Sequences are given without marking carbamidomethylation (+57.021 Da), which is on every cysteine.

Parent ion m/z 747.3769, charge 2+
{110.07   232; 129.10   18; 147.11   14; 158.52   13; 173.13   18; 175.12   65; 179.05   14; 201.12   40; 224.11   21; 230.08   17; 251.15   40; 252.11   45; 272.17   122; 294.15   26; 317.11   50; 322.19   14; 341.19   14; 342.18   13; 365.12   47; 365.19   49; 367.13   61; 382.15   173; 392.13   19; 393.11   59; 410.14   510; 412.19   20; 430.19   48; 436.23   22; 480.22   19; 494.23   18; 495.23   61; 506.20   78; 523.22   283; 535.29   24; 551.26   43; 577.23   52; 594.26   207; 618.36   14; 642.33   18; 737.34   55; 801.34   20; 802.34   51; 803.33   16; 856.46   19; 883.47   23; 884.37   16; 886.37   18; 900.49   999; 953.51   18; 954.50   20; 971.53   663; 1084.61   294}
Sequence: not identified
Neutral mass: 1492.739 Da

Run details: Peptides were generated by digestion with trypsin. Tandem mass spectra were obtained on Q Exactive Plus.